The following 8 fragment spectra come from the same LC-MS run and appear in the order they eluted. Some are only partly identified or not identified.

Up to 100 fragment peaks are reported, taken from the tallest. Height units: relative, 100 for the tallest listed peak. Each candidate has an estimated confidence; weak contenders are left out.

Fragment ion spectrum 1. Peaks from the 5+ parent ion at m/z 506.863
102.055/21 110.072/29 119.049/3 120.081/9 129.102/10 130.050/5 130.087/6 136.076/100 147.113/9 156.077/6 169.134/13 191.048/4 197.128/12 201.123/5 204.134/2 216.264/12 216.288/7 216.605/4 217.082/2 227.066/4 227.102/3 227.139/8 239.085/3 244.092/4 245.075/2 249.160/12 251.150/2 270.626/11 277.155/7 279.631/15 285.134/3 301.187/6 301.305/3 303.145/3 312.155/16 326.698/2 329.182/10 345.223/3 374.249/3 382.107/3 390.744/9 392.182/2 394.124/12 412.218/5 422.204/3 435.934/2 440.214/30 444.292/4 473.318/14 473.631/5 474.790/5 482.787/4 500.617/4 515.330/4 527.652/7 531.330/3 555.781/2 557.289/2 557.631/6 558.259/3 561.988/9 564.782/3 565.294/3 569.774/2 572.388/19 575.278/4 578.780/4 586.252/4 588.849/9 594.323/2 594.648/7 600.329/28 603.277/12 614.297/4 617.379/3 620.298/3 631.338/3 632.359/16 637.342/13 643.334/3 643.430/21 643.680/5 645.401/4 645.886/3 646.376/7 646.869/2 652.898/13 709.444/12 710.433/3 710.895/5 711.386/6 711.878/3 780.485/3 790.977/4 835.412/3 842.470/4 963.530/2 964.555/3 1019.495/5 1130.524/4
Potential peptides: none found

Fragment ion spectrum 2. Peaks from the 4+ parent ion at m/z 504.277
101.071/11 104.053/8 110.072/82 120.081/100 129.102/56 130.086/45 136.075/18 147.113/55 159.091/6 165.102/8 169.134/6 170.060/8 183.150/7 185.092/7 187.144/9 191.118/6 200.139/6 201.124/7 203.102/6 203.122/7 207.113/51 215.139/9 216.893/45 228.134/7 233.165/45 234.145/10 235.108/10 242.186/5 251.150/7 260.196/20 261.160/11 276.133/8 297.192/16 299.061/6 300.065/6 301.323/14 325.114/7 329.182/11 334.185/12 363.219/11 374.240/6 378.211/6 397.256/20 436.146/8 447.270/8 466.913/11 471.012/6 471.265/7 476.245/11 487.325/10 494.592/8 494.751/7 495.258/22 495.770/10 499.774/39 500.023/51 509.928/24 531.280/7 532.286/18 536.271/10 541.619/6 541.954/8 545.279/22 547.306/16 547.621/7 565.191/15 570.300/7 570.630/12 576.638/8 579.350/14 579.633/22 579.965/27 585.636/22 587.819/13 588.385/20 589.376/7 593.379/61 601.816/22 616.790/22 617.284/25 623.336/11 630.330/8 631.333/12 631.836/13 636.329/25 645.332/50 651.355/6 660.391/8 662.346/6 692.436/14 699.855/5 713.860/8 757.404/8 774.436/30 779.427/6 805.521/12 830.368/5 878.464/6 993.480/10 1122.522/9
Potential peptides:
* DRDRFQLGTLSHTLNIK, near certain
Share of listed intensity explained: 43%
Bonds covered: 9 of 16
From protein: AP-3 complex subunit beta-1 (Ap3b1, Q9Z1T1)
Residues: 614-630
Interpreted peaks: 120.081 -> immonium F, 110.072 -> immonium H, 129.102 -> y1-H2O, 147.113 -> y1, 500.023 -> precursor-NH3^4, 645.332 -> b11^2, 130.086 -> y1-NH3, 499.774 -> precursor-H2O^4, 636.329 -> b11-H2O^2, 509.928 -> b13^3, 585.636 -> b15^3, 601.816 -> b10^2, 545.279 -> b9^2, 260.196 -> y2, 623.336 -> b16^3, 476.245 -> b12^3, 101.071 -> immonium Q, 363.219 -> y6^2, 329.182 -> TLN internal, 487.325 -> y4, 536.271 -> b9-H2O^2, 713.860 -> b12^2, 547.621 -> b14^3, 494.751 -> b8^2, 374.240 -> y3, 242.186 -> y2-H2O

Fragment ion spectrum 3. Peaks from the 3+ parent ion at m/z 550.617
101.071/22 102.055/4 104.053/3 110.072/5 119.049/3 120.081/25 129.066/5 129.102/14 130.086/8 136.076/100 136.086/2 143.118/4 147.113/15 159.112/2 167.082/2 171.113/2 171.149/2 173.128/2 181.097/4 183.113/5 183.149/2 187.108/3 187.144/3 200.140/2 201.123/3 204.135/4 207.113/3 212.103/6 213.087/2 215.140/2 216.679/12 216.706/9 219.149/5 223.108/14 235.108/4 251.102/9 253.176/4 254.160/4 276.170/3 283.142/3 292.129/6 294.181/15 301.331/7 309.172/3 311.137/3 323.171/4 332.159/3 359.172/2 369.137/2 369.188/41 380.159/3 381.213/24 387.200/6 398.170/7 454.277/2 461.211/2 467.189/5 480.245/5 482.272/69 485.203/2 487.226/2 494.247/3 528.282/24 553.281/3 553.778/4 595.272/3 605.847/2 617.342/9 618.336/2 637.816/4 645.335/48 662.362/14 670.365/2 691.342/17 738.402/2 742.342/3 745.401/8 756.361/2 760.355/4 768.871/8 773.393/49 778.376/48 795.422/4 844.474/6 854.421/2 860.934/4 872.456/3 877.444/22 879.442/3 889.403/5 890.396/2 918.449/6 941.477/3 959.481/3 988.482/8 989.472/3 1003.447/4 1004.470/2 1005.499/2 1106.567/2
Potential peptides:
* RPDIYQVSYFSFK, near certain
Share of listed intensity explained: 76%
Bonds covered: 11 of 12
From protein: AP2-associated protein kinase 1 (Aak1, Q3UHJ0)
Residues: 301-313
Interpreted peaks: 136.076 -> immonium Y, 482.272 -> b4, 773.393 -> b6, 645.335 -> b5, 778.376 -> y6, 369.188 -> b3, 120.081 -> immonium F, 381.213 -> y3, 528.282 -> y4, 101.071 -> immonium Q, 877.444 -> y7, 691.342 -> y5, 147.113 -> y1, 294.181 -> y2, 129.102 -> y1-H2O, 223.108 -> SY-CO internal, 251.102 -> SY internal, 617.342 -> a5, 988.482 -> y8-NH3, 745.401 -> a6, 130.086 -> y1-NH3, 398.170 -> SYF internal, 387.200 -> b6^2, 292.129 -> YQ internal, 480.245 -> b8^2, 254.160 -> b2, 323.171 -> b5^2, 235.108 -> FS internal, 872.456 -> b7, 187.108 -> VS internal, 311.137 -> YF internal, 494.247 -> y8-H2O^2, 380.159 -> SYF-H2O internal, 941.477 -> b8-H2O, 207.113 -> FS-CO internal, 283.142 -> YF-CO internal, 276.170 -> y2-H2O, 1005.499 -> y8, 756.361 -> b6-NH3, 454.277 -> a4, 213.087 -> PD internal, 485.203 -> SYFS internal, 159.112 -> VS-CO internal

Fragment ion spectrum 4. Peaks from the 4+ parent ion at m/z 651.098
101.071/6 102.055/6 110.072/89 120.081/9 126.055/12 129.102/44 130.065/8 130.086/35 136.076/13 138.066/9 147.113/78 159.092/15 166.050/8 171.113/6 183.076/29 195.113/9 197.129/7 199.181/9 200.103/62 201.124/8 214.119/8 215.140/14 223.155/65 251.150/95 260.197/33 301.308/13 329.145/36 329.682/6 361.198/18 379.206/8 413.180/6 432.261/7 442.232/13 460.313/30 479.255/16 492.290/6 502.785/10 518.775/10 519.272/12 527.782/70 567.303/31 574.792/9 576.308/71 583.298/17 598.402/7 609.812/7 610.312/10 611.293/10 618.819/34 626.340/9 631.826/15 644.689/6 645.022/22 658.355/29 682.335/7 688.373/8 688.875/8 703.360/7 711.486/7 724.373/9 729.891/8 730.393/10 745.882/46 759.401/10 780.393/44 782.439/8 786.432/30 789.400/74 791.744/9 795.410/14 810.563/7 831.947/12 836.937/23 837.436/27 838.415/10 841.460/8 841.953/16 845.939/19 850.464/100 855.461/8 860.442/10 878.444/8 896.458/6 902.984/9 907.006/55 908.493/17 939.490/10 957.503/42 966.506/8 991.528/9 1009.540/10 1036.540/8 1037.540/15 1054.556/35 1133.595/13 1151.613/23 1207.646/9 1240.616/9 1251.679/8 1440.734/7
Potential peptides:
* AQEILARDGPNALTPPPTTPEWVK, near certain
Share of listed intensity explained: 39%
Bonds covered: 12 of 23
From protein: Sodium/potassium-transporting ATPase subunit alpha-3 (Atp1a3, Q6PIC6)
Residues: 58-81
Interpreted peaks: 147.113 -> y1, 576.308 -> y10^2, 527.782 -> y9^2, 200.103 -> b2, 129.102 -> y1-H2O, 957.503 -> y8, 329.145 -> b3, 1054.556 -> y9, 130.086 -> y1-NH3, 618.819 -> b12^2, 567.303 -> y10-H2O^2, 183.076 -> b2-NH3, 658.355 -> y5, 1151.613 -> y10, 583.298 -> b11^2, 479.255 -> y8^2, 159.092 -> immonium W, 1133.595 -> y10-H2O, 442.232 -> b4, 519.272 -> y9-NH3^2, 518.775 -> y9-H2O^2, 759.401 -> y6, 610.312 -> b12-NH3^2, 939.490 -> y8-H2O, 574.792 -> b11-NH3^2, 1036.540 -> y9-H2O, 432.261 -> y3, 609.812 -> b12-H2O^2, 101.071 -> immonium Q, 413.180 -> PEW internal, 102.055 -> immonium E, 329.682 -> y5^2

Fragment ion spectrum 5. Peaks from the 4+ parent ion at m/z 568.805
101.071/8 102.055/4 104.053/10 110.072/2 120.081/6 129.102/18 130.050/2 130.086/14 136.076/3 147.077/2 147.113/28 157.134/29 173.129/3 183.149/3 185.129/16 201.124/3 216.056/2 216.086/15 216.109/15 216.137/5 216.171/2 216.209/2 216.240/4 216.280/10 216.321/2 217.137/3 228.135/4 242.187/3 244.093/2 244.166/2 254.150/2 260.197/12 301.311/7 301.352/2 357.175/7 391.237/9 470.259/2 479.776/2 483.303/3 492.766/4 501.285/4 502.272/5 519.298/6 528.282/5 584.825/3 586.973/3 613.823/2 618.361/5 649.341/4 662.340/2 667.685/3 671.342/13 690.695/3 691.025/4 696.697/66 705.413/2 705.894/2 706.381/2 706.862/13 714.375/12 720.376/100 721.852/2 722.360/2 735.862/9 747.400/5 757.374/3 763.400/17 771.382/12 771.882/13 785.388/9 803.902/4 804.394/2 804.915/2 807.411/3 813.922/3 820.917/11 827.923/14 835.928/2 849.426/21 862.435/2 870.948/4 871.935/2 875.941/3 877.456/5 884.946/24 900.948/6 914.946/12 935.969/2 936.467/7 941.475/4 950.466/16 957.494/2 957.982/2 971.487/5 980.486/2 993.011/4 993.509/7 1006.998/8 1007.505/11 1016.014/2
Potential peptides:
* IASLERNIRDLEDEVQMLK, near certain
Share of listed intensity explained: 55%
Bonds covered: 12 of 18
From protein: ERC protein 2 (Erc2, Q6PH08)
Residues: 387-405
Interpreted peaks: 720.376 -> y18^3, 696.697 -> y17^3, 157.134 -> a2, 147.113 -> y1, 129.102 -> y1-H2O, 763.400 -> b13^2, 185.129 -> b2, 827.923 -> b14^2, 130.086 -> y1-NH3, 260.197 -> y2, 1007.505 -> b17^2 iso1, 104.053 -> immonium M, 391.237 -> y3, 101.071 -> immonium Q, 1006.998 -> b17^2, 357.175 -> EVQ internal, 519.298 -> y4, 618.361 -> y5, 502.272 -> y4-NH3, 747.400 -> y6, 877.456 -> b15^2, 102.055 -> immonium E, 501.285 -> y4-H2O, 228.135 -> NI internal, 870.948 -> y14-H2O^2, 173.129 -> SL-CO internal, 586.973 -> y14^3, 201.124 -> SL internal, 242.187 -> y2-H2O, 667.685 -> y16^3, 584.825 -> b10^2, 862.435 -> y7, 244.166 -> a3, 935.969 -> y15-NH3^2, 705.894 -> b12^2, 254.150 -> b3-H2O

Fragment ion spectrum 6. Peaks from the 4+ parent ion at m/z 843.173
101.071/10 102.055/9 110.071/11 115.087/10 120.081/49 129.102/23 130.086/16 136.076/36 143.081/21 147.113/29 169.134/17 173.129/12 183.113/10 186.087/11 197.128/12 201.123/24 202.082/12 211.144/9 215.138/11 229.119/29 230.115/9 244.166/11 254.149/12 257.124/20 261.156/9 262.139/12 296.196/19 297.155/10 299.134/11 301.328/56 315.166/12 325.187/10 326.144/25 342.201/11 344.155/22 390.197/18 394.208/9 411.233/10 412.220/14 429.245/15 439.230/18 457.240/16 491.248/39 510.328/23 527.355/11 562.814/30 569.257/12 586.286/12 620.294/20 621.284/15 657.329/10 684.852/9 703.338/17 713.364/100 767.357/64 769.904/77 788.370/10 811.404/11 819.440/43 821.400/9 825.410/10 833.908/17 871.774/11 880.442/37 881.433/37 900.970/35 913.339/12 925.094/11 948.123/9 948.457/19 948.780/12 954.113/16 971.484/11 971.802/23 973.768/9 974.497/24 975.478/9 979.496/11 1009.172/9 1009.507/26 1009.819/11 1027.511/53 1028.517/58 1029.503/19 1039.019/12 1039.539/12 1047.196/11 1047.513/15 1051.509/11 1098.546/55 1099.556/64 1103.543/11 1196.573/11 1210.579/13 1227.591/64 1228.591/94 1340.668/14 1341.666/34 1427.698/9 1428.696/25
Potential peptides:
* VTLPVPDQEGQEEFYVLGEDARAQPQNLAR, very likely
Share of listed intensity explained: 31%
Bonds covered: 12 of 29
From protein: UBX domain-containing protein 6 (Ubxn6, Q99PL6)
Residues: 226-255
Interpreted peaks: 713.364 -> y13^2, 1228.591 -> b22-NH3^2, 769.904 -> y14^2, 120.081 -> immonium F, 819.440 -> y15^2, 136.076 -> immonium Y, 900.970 -> y16^2, 562.814 -> y10^2, 201.123 -> b2, 974.497 -> y17^2, 510.328 -> b5, 296.196 -> b3-H2O, 954.113 -> y25^3, 1039.019 -> y18^2, 173.129 -> a2, 1103.543 -> y19^2, 979.496 -> b9, 101.071 -> immonium Q, 183.113 -> b2-H2O, 297.155 -> AQP internal, 684.852 -> y12^2, 102.055 -> immonium E
Probably mixed in: AANSLEAFIFETQDK/2 at m/z 842.41, with 143.081 -> b2, 147.113 -> y1, 257.124 -> b3, 262.139 -> y2, 344.155 -> b4, 390.197 -> y3, 457.240 -> b5, 491.248 -> y4, 586.286 -> b6, 767.357 -> y6, 880.442 -> y7, 1027.511 -> y8, 1098.546 -> y9, 1227.591 -> y10, 1340.668 -> y11, 1427.698 -> y12

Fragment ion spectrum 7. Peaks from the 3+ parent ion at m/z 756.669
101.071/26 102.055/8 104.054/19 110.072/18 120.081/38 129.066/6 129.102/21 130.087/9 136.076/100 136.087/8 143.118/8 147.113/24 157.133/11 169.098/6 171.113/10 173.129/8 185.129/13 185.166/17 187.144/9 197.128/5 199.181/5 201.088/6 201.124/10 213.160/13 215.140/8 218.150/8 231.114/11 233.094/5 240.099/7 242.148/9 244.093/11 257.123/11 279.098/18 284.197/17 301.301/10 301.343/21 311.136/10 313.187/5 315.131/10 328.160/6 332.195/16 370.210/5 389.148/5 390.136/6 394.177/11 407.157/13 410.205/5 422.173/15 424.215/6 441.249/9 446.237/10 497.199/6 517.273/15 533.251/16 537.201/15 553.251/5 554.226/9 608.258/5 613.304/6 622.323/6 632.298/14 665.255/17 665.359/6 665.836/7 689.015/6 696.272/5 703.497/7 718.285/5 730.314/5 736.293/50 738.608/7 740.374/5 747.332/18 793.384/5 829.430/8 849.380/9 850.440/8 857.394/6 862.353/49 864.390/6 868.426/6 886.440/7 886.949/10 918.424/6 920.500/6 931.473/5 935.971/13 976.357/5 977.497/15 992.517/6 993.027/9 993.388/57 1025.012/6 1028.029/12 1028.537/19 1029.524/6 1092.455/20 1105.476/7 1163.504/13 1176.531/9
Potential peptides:
* [Gln->pyro-Glu]-QFYDQALQQAVMDDDANNAK, near certain
Share of listed intensity explained: 64%
Bonds covered: 16 of 19
From protein: CD81 antigen (Cd81, P35762)
Residues: 125-144
Interpreted peaks: 136.076 -> immonium Y, 993.388 -> y9, 736.293 -> b6, 862.353 -> y8, 120.081 -> immonium F, 101.071 -> immonium Q, 147.113 -> y1, 129.102 -> y1-H2O, 1092.455 -> y10, 104.054 -> immonium M, 747.332 -> y7, 279.098 -> YD internal, 665.255 -> b5, 332.195 -> y3, 537.201 -> b4, 517.273 -> y5, 422.173 -> b3, 632.298 -> y6, 1163.504 -> y11, 407.157 -> YDQ internal, 185.129 -> AL internal, 231.114 -> a2, 244.093 -> DQ internal, 394.177 -> a3, 257.123 -> QQ internal, 157.133 -> AL-CO internal, 446.237 -> y4, 315.131 -> DQA internal, 201.124 -> y2-NH3, 171.113 -> AV internal, 849.380 -> b7, 1176.531 -> b10, 554.226 -> FYDQ internal, 242.148 -> LQ internal, 441.249 -> QALQ internal, 130.087 -> y1-NH3, 218.150 -> y2, 143.118 -> AV-CO internal, 1105.476 -> b9, 328.160 -> QQA internal, 497.199 -> y9^2, 857.394 -> y16-H2O^2, 370.210 -> LQQ internal, 976.357 -> y9-NH3, 313.187 -> QAL internal, 730.314 -> y7-NH3, 718.285 -> b6-H2O

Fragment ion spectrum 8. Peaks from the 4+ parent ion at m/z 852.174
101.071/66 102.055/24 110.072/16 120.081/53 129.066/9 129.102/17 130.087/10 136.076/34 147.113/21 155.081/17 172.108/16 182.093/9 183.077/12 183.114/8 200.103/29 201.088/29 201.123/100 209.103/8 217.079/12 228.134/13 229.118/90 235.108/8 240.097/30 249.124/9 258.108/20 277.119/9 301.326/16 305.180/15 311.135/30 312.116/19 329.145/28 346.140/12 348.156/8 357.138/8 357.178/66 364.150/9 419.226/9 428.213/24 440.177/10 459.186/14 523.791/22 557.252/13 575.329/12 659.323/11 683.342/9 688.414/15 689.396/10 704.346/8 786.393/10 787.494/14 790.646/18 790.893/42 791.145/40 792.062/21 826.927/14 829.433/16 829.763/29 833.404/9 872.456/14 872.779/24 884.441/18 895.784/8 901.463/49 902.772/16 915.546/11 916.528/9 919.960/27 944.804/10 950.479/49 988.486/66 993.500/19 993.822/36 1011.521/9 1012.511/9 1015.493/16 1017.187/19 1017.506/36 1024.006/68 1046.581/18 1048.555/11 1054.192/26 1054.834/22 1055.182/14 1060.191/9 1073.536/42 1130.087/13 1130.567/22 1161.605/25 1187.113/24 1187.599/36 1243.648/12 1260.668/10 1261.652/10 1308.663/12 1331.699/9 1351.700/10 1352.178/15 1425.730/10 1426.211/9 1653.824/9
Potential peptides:
* VEQAEFSELNLVAHADGTYAVDMQVLRNGTK, near certain
Share of listed intensity explained: 70%
Bonds covered: 27 of 30
From protein: Synapsin-2 (Syn2, Q64332)
Residues: 144-174
Interpreted peaks: 201.123 -> a2, 229.118 -> b2, 1024.006 -> y19^2, 988.486 -> y18^2, 357.178 -> b3, 101.071 -> immonium Q, 120.081 -> immonium F, 901.463 -> y25^3, 950.479 -> y26^3, 1073.536 -> y20^2, 136.076 -> immonium Y, 240.097 -> EQ-H2O internal, 311.135 -> EQA-H2O internal, 829.763 -> y23^3 iso1, 200.103 -> QA internal, 201.088 -> AE internal, 329.145 -> EQA internal, 919.960 -> y17^2, 1161.605 -> y10, 428.213 -> b4, 102.055 -> immonium E, 1187.113 -> y22^2, 523.791 -> y9^2, 147.113 -> y1, 258.108 -> EQ internal, 1017.187 -> y28^3, 993.500 -> y27^3, 1046.581 -> y9, 884.441 -> y16^2, 129.102 -> y1-H2O, 172.108 -> QA-CO internal, 829.433 -> y23^3, 110.072 -> immonium H, 1015.493 -> b9-H2O, 305.180 -> y3, 688.414 -> y6, 787.494 -> y7, 826.927 -> y15^2, 872.456 -> y24^3, 1130.087 -> y21^2, 557.252 -> b5, 228.134 -> LN internal, 346.140 -> EFS-H2O internal, 575.329 -> y5, 183.077 -> AE-H2O internal, 1243.648 -> y23^2, 915.546 -> y8, 659.323 -> y18^3, 1260.668 -> y11, 1351.700 -> y25^2, 130.087 -> y1-NH3, 364.150 -> EFS internal, 277.119 -> EF internal, 1331.699 -> y12, 249.124 -> EF-CO internal, 1653.824 -> y30^2, 419.226 -> y4, 235.108 -> FS internal, 348.156 -> AEF internal, 209.103 -> AH internal

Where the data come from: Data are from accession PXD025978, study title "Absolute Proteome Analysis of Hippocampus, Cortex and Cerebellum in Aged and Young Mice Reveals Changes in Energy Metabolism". Sample from Mus musculus. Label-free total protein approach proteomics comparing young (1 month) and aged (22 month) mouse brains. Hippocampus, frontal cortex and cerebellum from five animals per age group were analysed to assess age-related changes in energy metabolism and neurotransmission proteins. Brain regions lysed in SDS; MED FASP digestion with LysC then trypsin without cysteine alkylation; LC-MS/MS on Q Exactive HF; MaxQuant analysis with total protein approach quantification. Sample details: strain: C57BL/10J; extract: SDS lysate, MED FASP LysC and trypsin digest. Proteins were proteolysed with trypsin. Instrument and fragmentation method: Q Exactive HF, HCD.